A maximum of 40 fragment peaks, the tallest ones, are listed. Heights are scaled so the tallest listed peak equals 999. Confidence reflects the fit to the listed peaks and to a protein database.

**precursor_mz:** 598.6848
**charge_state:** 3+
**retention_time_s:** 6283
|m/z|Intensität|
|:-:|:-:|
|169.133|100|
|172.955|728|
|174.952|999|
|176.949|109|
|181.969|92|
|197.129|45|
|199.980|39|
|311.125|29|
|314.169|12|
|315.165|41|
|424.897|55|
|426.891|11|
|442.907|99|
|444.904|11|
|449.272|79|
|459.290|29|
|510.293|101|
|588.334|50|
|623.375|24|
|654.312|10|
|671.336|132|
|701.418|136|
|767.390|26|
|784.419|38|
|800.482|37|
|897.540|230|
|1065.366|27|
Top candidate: ISNIQDILPVLEAIQK, 99%
Modifications: none
Elemental formula: C81H140N20O25
Monoisotopic mass: 1793.0299 Da
Precursor mass error: +1.5 ppm
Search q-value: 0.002
Measured neutral mass: 1793.033 Da
Matched peaks: y8 at 897.540 | y6 at 701.418 | b6 at 671.336 | internal-PVLEA at 510.293 | y8++ at 449.272 | y5 at 588.334 | b3 at 315.165 | b7 at 784.419 | y7 at 800.482 | y4 at 459.290 | b7-NH3 at 767.390 | internal-PVLEAI at 623.375 | internal-LEA at 314.169 | b6-NH3 at 654.312

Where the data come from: The sample was digested using trypsin. The mass spectrometer used for acquisition was Q Exactive.